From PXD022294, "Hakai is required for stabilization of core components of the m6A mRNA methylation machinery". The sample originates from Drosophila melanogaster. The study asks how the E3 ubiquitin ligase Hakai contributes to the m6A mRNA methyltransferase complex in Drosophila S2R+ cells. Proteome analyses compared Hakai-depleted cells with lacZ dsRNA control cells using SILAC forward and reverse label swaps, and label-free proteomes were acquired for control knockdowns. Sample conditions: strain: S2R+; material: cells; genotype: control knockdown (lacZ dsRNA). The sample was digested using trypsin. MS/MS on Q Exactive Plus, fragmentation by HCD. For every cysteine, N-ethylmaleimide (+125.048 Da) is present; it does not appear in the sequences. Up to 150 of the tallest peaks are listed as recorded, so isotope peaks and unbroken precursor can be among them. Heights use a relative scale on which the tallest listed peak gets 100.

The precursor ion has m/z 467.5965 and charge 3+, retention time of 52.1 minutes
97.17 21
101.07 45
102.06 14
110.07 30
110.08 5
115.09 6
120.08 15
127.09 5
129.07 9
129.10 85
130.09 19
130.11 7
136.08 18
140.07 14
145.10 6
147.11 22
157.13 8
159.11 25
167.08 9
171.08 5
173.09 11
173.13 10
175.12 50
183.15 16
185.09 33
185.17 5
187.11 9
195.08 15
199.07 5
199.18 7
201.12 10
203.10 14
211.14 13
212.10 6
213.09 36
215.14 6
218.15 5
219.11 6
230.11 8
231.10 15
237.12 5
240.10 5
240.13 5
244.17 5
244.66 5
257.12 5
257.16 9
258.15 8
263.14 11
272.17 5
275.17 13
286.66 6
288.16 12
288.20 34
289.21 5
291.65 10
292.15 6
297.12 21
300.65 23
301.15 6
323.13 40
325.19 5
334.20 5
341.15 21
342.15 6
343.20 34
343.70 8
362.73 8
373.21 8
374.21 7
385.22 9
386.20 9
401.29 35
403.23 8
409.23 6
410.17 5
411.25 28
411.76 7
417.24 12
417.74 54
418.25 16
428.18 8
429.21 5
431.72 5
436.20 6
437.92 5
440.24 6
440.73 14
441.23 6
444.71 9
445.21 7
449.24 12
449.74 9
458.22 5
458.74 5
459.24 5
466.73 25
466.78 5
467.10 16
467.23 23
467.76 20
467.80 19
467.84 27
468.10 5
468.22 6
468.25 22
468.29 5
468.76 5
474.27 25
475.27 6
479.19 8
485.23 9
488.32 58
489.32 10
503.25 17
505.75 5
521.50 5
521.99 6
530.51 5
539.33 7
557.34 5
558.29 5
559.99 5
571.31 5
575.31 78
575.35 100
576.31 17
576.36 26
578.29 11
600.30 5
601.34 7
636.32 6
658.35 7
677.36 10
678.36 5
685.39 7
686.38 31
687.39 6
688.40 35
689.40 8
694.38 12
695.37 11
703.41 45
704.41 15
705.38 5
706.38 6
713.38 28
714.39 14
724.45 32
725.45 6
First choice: ADKSTPLITAQQK
Reliability: very high
Formula: C60H105N17O21
Precursor mass error: +0.4 ppm
Matched intensity: 25%
Precursor neutral mass: 1399.768 Da
Fragment ions: 101.07 [imm(Q)]; 129.10 [y1-H2O]; 130.09 [y1-NH3]; 130.11 [y1-H2O iso1]; 147.11 [y1]; 257.16 [y2-H2O]; 258.15 [y2-NH3]; 275.17 [y2]; 288.16 [y5++]; 291.65 [b6-H2O++]; 292.15 [b6-H2O++ iso1]; 300.65 [b6++]; 301.15 [b6++ iso1]; 385.22 [y3-H2O]; 386.20 [y3-NH3]; 403.23 [y3]; 474.27 [y4]; 475.27 [y4 iso1]; 485.23 [b5-H2O]; 503.25 [b5]; 558.29 [y5-NH3]; 575.31 [y5]; 576.31 [y5 iso1]; 600.30 [b6]; 685.39 [a7]; 688.40 [y6]; 689.40 [y6 iso1]; 713.38 [b7]; 714.39 [b7 iso1]